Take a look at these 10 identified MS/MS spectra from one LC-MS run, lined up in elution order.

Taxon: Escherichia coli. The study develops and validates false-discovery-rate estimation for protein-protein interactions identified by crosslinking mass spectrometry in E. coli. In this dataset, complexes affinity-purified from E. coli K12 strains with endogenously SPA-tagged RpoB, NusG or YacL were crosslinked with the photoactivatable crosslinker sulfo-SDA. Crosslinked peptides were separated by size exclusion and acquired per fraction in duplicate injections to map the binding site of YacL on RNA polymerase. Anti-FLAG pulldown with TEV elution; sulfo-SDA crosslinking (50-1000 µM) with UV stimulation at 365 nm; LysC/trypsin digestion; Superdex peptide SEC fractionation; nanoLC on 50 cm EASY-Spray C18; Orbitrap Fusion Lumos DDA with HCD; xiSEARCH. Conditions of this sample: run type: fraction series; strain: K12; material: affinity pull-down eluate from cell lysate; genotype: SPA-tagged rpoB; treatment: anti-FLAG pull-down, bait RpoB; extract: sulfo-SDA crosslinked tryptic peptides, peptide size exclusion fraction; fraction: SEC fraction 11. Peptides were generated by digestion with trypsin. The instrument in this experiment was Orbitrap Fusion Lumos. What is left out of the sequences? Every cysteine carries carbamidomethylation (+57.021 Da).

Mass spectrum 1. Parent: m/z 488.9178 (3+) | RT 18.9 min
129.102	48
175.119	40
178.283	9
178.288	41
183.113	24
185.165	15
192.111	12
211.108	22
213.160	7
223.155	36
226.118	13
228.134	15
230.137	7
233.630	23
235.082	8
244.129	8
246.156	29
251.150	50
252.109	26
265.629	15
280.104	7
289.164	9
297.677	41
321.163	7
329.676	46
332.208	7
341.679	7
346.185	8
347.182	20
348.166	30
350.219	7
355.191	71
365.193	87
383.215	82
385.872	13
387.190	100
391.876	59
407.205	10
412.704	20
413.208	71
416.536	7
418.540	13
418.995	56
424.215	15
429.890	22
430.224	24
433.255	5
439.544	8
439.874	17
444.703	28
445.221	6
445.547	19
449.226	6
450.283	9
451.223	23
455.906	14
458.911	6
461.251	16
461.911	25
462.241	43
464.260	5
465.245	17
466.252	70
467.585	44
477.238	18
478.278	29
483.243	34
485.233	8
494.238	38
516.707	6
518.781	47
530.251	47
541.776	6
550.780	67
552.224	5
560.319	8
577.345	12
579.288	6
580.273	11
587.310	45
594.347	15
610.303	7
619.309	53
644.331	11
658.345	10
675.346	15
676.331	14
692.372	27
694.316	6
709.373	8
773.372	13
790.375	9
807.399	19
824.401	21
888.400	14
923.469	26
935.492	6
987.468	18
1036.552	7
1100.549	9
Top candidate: LNHLVDDKM(+15.99)HAR (near certain)
Bond coverage: 11 of 11
Taxon: Escherichia coli
Peak assignments: y1 175.119 | y2 246.156 | y3 383.215 | y3^2+ 192.111 | y4 530.251 | y4^2+ 265.629 | y5 658.345 | y5^2+ 329.676 | y6 773.372 | y6^2+ 387.190 | y7 888.400 | y7^2+ 444.703 | y8 987.468 | y8^2+ 494.238 | y9 1100.549 | y9^2+ 550.780 | y10^2+ 619.309 | y10^3+ 413.208 | y11^2+ 676.331 | y11^3+ 451.223 | b2 228.134 | b3 365.193 | b4 478.278 | b5 577.345 | b6 692.372 | b7 807.399 | b8 935.492 | b10^2+ 610.303 | y4-CH4SO 466.252 | y4-CH4SO^2+ 233.630 | y5-CH4SO 594.347 | y5-CH4SO^2+ 297.677 | y5-NH3^2+ 321.163 | y6-CH4SO 709.373 | y6-CH4SO^2+ 355.191 | y7-CH4SO 824.401 | y7-CH4SO^2+ 412.704 | y8-CH4SO 923.469 | y8-CH4SO^2+ 462.241 | y8-H2O^2+ 485.233 | y9-CH4SO 1036.552 | y9-CH4SO^2+ 518.781 | y10-CH4SO^2+ 587.310 | y11-CH4SO^2+ 644.331 | b2-NH3 211.108 | b3-H2O 347.182 | b3-NH3 348.166 | b4-NH3 461.251 | b5-NH3 560.319 | b6-NH3 675.346 | b7-NH3 790.375 | a4 450.283 | p-CH4SO^3+ 467.585 | p-NH3^3+ 483.243 | int LV-CO 185.165 | int LV 213.160 | int HL-CO 223.155 | int DK 244.129 | int HL 251.150 | int NH 252.109 | int HLV 350.219 | int NHLV 464.260 | int HLVD 465.245

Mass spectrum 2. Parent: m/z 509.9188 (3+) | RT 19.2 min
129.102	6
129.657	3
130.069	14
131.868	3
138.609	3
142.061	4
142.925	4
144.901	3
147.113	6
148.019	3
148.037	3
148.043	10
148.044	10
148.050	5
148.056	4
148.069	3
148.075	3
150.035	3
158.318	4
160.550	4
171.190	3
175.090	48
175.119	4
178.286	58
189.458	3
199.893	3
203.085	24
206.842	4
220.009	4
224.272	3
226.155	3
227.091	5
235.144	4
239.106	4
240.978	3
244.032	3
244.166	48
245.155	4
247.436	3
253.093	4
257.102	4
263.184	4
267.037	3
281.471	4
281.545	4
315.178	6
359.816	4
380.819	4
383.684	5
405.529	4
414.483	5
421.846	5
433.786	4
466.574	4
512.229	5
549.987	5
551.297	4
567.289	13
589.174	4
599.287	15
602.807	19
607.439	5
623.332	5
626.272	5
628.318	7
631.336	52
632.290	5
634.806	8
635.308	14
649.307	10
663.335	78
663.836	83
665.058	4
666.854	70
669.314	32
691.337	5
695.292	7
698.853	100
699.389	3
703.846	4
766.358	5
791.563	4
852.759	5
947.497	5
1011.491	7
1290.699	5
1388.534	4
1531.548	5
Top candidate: MAASRPYAETM(+15.99)RK (very likely)
Bond coverage: 5 of 12
Taxon: Escherichia coli
Peak assignments: y1 147.113 | y4 551.297 | y8 1011.491 | y11^2+ 663.335 | y12^2+ 698.853 | b2 203.085 | y1-H2O 129.102 | y8-CH4SO 947.497 | y11-CH4SO^2+ 631.336 | y12-CH4SO^2+ 666.854 | a2 175.090 | int ASR 315.178 | y11^2+ isotope 663.836

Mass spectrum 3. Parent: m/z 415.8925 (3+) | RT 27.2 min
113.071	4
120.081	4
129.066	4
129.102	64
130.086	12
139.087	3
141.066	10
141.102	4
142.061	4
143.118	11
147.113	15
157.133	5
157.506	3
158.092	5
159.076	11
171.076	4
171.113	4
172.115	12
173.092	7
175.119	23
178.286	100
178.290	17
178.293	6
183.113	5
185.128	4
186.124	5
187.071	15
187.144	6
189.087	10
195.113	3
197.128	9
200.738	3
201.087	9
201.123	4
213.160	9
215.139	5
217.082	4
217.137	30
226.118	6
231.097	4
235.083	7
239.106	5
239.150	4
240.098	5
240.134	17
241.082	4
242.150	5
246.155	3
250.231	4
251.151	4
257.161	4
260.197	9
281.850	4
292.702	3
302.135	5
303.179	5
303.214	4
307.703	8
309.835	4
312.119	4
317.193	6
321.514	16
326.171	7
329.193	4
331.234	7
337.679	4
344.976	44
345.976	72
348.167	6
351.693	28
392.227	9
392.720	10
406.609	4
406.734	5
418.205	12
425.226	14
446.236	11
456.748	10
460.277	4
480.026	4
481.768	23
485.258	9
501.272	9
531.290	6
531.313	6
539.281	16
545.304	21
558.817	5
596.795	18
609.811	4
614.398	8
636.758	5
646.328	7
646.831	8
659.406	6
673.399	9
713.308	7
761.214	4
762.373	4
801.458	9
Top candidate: MLAEQKVEAAR (near certain)
Bond coverage: 8 of 10
Taxon: Escherichia coli
Peak assignments: y1 175.119 | y2 246.155 | y3 317.193 | y4 446.236 | y5 545.304 | y6 673.399 | y7 801.458 | y9^2+ 501.272 | y1-NH3 158.092 | y7-H2O^2+ 392.227 | y7-NH3^2+ 392.720 | y8-H2O^2+ 456.748 | a2 217.137

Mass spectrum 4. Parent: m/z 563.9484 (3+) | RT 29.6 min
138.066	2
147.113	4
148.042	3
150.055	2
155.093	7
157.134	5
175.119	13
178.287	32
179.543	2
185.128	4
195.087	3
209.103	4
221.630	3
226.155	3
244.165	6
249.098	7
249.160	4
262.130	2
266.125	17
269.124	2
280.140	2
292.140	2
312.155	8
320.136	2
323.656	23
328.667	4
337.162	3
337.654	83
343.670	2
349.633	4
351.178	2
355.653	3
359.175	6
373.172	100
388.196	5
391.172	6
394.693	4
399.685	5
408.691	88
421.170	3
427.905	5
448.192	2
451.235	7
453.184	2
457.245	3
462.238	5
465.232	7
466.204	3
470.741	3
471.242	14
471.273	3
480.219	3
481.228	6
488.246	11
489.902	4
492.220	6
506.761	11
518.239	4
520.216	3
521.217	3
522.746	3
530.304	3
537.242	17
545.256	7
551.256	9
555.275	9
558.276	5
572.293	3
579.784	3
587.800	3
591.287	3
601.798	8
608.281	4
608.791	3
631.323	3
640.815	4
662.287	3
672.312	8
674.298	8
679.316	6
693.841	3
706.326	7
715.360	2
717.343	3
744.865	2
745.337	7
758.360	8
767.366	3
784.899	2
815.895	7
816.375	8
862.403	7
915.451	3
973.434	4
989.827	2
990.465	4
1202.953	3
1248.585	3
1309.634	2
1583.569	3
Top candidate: RREFGEGEQLPSER (very likely)
Bond coverage: 10 of 13
Taxon: Escherichia coli
Peak assignments: y1 175.119 | y4 488.246 | y8 915.451 | y9^2+ 522.746 | y10^2+ 551.256 | y11 1248.585 | y13^2+ 767.366 | b3^2+ 221.630 | b6^2+ 388.196 | b8^2+ 481.228 | b9^2+ 545.256 | b10^2+ 601.798 | b12^2+ 693.841 | b13^2+ 758.360 | b4-NH3 572.293 | p-NH3^3+ 558.276

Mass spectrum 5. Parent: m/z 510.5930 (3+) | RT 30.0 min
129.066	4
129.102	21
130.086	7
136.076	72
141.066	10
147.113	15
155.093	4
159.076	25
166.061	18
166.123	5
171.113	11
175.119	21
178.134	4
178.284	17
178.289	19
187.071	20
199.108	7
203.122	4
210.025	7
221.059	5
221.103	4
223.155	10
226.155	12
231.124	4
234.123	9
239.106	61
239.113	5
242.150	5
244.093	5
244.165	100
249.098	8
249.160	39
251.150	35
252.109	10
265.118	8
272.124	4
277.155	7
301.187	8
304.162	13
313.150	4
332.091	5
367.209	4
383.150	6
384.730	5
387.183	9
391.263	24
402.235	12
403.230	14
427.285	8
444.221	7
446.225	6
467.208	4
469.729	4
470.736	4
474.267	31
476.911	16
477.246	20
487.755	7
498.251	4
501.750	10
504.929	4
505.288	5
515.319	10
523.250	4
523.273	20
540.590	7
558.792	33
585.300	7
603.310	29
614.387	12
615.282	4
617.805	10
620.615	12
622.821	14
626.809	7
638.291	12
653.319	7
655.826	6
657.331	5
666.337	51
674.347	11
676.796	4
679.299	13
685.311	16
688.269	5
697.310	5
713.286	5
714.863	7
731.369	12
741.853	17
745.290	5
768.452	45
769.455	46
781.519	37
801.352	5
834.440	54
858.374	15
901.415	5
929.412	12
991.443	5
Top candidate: TPSQAAASAIGERDR (very likely)
Bond coverage: 7 of 14
Taxon: Escherichia coli
Peak assignments: y1 175.119 | y9^2+ 487.755 | y10^2+ 523.273 | y11^2+ 558.792 | y12^2+ 622.821 | y13^2+ 666.337 | y14^2+ 714.863 | y14^3+ 476.911 | b2 199.108 | y5-NH3 615.282 | y13-H2O^2+ 657.331 | b8-NH3 697.310 | a2 171.113 | y14^3+ isotope 477.246

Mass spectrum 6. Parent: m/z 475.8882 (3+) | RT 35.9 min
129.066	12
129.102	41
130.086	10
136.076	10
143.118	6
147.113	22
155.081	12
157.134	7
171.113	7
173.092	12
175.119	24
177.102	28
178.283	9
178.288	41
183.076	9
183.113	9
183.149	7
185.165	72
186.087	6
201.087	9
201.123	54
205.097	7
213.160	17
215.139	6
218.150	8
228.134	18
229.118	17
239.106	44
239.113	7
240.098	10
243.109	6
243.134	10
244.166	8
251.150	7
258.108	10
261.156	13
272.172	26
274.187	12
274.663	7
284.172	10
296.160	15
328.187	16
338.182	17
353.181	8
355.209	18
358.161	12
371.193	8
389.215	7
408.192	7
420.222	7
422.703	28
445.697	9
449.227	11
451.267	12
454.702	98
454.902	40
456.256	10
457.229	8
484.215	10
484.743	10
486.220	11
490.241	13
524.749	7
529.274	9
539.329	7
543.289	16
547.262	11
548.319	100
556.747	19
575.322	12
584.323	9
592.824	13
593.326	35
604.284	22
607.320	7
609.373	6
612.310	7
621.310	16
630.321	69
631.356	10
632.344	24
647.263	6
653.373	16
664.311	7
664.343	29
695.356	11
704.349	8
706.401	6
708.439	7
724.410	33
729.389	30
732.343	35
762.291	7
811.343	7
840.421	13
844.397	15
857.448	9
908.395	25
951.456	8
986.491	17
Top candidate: EALGFPM(+15.99)CNKDK (near certain)
Bond coverage: 7 of 11
Taxon: Escherichia coli
Peak assignments: y1 147.113 | y5 664.311 | y6 811.343 | y7 908.395 | y7^2+ 454.702 | y9^2+ 556.747 | b2 201.087 | b4 371.193 | y1-H2O 129.102 | y1-NH3 130.086 | y7-CH4SO 844.397 | y7-CH4SO^2+ 422.703 | y7-H2O^2+ 445.697 | y9-CH4SO^2+ 524.749 | y10-H2O^2+ 604.284 | b2-H2O 183.076 | b3-H2O 296.160 | b4-H2O 353.181 | a2 173.092

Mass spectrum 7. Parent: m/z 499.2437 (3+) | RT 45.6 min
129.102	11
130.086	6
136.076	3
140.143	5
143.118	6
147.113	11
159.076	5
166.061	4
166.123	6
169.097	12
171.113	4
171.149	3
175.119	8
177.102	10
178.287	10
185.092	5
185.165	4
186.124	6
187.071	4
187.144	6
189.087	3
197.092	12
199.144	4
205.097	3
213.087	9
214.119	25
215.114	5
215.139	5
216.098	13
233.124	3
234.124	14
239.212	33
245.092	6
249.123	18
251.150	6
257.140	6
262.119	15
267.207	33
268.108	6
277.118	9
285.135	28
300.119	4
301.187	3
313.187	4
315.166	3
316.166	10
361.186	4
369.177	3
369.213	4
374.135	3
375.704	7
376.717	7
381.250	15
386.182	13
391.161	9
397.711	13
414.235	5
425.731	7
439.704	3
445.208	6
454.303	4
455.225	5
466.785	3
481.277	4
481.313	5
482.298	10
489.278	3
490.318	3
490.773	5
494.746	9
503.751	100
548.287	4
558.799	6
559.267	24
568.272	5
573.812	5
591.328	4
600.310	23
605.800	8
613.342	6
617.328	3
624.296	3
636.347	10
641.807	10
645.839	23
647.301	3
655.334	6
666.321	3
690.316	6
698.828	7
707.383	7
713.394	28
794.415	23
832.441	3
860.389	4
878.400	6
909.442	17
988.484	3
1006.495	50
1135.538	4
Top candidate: VNFEPDSAFRGEK (near certain)
Bond coverage: 10 of 12
Taxon: Escherichia coli
Peak assignments: y1 147.113 | y4 489.278 | y5 636.347 | y6 707.383 | y7 794.415 | y7^2+ 397.711 | y8 909.442 | y8^2+ 455.225 | y9 1006.495 | y9^2+ 503.751 | y10 1135.538 | y10^2+ 568.272 | y11^2+ 641.807 | y12^2+ 698.828 | b2 214.119 | b3 361.186 | y1-H2O 129.102 | y1-NH3 130.086 | y3-H2O 315.166 | y9-H2O 988.484 | y9-H2O^2+ 494.746 | y10-H2O^2+ 559.267 | y12-NH3^2+ 690.316 | b2-NH3 197.092 | a2 186.124 | int PDS 300.119 | int NFE 391.161

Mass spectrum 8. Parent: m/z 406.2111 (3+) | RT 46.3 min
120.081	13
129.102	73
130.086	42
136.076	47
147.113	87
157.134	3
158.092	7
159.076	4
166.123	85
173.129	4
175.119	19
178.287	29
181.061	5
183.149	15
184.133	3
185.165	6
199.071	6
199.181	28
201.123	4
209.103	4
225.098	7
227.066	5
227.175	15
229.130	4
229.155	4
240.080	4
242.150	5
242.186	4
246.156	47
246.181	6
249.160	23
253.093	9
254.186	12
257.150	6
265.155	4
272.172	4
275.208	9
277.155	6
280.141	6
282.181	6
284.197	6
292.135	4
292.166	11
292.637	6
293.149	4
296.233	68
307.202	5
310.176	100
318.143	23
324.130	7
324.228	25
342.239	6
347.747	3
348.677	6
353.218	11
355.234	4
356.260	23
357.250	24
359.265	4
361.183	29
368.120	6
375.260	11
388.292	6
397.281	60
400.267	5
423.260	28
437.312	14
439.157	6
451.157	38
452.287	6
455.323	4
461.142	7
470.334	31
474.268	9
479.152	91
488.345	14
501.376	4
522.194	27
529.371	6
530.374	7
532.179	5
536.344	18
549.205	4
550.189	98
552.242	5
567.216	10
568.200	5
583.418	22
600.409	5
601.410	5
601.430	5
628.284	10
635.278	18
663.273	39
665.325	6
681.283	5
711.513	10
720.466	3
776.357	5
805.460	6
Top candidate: EDDHAILIYK (near certain)
Bond coverage: 6 of 9
Taxon: Escherichia coli
Peak assignments: y1 147.113 | y2 310.176 | y3 423.260 | y4 536.344 | y6 720.466 | b5 568.200 | b6 681.283 | y1-H2O 129.102 | y1-NH3 130.086 | y2-H2O 292.166 | y2-NH3 293.149 | b2-H2O 227.066 | b4-H2O 479.152 | b4-H2O^2+ 240.080 | b5-H2O 550.189 | b6-H2O 663.273 | b7-H2O 776.357 | int DHA 324.130 | int DDH 368.120 | int DDHA 439.157 | Imm-Y 136.076

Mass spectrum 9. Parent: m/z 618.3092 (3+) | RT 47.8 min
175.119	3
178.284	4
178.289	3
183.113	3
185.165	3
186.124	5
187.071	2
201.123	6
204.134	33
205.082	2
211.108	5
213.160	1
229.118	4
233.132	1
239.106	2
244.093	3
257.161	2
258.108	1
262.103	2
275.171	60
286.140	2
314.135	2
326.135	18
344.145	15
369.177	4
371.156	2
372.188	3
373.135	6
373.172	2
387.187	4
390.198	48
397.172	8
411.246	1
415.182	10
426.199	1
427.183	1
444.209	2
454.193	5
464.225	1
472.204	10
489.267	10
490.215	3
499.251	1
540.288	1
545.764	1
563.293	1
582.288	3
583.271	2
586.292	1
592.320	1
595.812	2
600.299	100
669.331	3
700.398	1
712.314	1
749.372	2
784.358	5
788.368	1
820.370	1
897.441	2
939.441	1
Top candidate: QDEKLDINIDEEVHR (very likely)
Bond coverage: 8 of 14
Taxon: Escherichia coli
Peak assignments: y1 175.119 | y3 411.246 | y4 540.288 | y5 669.331 | y6 784.358 | y7 897.441 | b2 244.093 | b3 373.135 | b6-NH3 712.314 | b8-NH3 939.441

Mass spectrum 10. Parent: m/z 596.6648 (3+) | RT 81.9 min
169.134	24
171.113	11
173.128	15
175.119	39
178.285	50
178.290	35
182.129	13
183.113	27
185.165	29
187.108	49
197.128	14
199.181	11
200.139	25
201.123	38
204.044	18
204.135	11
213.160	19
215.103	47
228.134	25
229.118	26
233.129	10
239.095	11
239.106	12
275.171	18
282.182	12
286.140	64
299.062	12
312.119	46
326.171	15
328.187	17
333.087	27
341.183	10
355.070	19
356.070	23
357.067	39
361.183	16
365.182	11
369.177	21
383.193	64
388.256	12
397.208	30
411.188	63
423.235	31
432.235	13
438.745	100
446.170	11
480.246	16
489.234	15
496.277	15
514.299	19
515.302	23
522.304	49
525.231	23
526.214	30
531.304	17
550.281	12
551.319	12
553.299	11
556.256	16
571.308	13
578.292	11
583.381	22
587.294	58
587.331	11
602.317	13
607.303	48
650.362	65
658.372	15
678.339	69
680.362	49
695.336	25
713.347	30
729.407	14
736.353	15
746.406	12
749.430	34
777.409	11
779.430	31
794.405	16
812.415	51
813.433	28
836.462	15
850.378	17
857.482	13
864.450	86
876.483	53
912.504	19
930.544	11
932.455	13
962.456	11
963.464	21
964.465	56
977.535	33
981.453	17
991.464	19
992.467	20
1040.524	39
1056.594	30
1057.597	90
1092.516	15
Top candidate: DDVKLIEVPVEYIAGK (near certain)
Bond coverage: 9 of 15
Taxon: Escherichia coli
Peak assignments: y2 204.135 | y3 275.171 | y4 388.256 | y5 551.319 | y6 680.362 | y7 779.430 | y8 876.483 | y8^2+ 438.745 | b5 571.308 | b7 813.433 | b8 912.504 | y2-NH3 187.108 | b3-H2O 312.119 | b5-H2O 553.299 | b9-H2O^2+ 496.277